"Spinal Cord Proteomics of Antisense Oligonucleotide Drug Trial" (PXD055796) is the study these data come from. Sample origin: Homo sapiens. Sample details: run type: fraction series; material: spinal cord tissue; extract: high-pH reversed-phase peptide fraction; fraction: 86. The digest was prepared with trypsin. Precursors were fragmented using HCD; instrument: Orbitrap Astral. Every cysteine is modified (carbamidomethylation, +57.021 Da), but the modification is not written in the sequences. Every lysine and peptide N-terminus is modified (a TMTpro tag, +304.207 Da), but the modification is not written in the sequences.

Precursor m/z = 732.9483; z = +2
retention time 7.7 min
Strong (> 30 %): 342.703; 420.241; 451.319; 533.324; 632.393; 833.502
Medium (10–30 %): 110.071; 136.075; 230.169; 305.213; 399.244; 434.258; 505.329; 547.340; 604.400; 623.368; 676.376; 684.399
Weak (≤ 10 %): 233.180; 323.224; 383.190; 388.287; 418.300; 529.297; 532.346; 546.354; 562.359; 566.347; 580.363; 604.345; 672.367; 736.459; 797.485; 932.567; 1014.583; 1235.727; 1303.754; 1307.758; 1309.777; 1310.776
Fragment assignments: 451.319 y1 +K, 566.347 y2 +D, 623.368 y3 +G, 736.459 y4 +L, 833.502 y5 +P, 932.567 y6 +V, 420.241 b1 +D, 533.324 b2 +L, 632.393 b3 +V, 1014.583 b7, 505.329 a2, 604.400 a3, 383.190 PLGD internal, 305.213 tag ion
Leading candidate: DLVPLGDK (prob. 99%)
Mods: only the fixed ones
Elemental formula: C54[13C]14H115N11[15N]4O19
Calculated monoisotopic mass: 1463.8845 Da
Mass error: -1.7 ppm
Bond coverage: 7 of 7
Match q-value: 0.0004
Protein: Spectrin alpha chain, erythrocytic 1 (SPTA1, P02549)
Location: 1231-1238